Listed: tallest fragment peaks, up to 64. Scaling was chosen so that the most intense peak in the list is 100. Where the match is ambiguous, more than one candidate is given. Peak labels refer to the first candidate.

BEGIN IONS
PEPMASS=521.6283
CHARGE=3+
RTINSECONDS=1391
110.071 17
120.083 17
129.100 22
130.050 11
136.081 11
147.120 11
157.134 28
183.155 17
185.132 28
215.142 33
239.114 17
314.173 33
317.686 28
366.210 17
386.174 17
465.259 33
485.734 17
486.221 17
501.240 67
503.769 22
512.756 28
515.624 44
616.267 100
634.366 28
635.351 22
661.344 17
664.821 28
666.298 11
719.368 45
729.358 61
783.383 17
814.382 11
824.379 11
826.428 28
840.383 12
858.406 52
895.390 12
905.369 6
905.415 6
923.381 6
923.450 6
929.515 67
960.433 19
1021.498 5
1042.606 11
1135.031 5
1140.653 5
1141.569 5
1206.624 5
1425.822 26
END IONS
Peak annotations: 110.071: imm(H), 239.114: b2, 317.686: b6++, 366.210: b7++, 465.259: y8++, 515.624: precursor-H2O+++, 634.366: b6, 719.368: y6, 929.515: y8, 1042.606: y9, 1206.624: b11, 1425.822: y13
Ranking:
#1 HTGKPLPLTC(+57.02)TPIK (confidence 99%)
Calculated mass: 1561.8650 Da
Precursor mass error: -1.3 ppm
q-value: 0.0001
Protein match: phosphoenolpyruvate carboxylase (CEY00_Acc28561, A0A2R6PH86)
Protein positions: 247-260
Taxon: Actinidia chinensis
Neutral mass: 1561.863 Da

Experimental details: Species of origin: Actinidia chinensis. Experimental condition: material: extracellular vesicles from pollen; treatment: germinated pollen; medium: germination medium (10% sucrose, boric acid, calcium nitrate). Digestion of the proteins employed trypsin. Spectrometer: TripleTOF 6600.